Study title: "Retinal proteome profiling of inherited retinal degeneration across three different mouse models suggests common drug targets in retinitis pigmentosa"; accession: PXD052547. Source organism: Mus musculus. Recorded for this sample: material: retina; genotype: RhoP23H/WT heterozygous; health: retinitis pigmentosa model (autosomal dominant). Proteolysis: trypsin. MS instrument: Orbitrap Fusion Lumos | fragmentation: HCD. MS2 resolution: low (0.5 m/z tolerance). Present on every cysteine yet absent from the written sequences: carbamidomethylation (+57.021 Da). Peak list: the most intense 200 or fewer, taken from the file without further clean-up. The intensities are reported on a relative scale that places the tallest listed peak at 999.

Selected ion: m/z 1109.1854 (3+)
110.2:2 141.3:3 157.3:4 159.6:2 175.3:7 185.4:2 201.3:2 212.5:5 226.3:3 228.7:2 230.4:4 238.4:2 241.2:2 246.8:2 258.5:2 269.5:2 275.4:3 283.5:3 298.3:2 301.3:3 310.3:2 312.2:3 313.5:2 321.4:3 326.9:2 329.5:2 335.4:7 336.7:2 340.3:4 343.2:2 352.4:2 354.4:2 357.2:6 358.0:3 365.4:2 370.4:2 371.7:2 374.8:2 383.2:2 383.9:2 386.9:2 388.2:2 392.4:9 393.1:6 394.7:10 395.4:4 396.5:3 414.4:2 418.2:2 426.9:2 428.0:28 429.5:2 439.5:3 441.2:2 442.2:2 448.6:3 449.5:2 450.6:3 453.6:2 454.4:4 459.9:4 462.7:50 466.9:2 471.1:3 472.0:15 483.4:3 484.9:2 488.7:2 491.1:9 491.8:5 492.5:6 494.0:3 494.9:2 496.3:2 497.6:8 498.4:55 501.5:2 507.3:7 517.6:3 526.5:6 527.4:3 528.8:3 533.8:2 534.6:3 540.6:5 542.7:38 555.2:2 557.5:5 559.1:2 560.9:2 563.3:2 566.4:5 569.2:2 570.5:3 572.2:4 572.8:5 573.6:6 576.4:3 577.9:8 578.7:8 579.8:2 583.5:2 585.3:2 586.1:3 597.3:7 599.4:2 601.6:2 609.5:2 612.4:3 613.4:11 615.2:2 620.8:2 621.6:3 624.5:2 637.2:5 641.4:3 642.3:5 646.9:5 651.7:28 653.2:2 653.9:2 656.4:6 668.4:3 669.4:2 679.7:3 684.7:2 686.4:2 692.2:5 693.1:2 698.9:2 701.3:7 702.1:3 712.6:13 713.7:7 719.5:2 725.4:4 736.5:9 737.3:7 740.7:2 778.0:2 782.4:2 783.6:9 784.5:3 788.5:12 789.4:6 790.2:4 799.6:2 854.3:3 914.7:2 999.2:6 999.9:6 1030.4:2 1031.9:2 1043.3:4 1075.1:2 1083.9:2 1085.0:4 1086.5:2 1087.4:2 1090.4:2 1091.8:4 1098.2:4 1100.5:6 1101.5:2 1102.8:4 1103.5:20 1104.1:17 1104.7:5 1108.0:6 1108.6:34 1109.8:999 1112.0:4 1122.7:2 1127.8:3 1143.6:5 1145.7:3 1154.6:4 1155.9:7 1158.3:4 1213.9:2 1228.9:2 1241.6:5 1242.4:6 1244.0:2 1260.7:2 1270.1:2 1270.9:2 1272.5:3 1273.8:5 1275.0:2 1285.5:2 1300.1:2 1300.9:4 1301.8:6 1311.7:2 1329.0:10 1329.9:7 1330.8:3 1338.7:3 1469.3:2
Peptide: RPAASSAAAASAAASSPAGGGGEAQ(+0.98)ELLEHCGVCR (uncertain); alternatively RPAASSAAAASAAASSPAGGGGEAQELLEHCGVCR with an M+1 precursor (outside chance)
Source protein: Transcription intermediary factor 1-beta (Trim28, Q62318)
Location: 36-70
Organism: Mus musculus
Neutral mass: 3324.534 Da
Ions assigned for the leading candidate: 110.2 = imm(H), 175.3 = y1, 335.4 = y2, 357.2 = b8^2, 392.4 = b9^2, 428.0 = b10^2, 483.4 = b5, 542.7 = b13^2, 570.5 = b6, 577.9 = b14^2, 637.2 = y10^2, 651.7 = y5, 712.6 = b8, 713.7 = b8 13C, 783.6 = b9, 784.5 = b9 13C, 788.5 = y6, 789.4 = y6 13C, 999.9 = y19^2, 1103.5 = parent-H2O^3, 1143.6 = y9, 1329.0 = b16, 1329.9 = b16 13C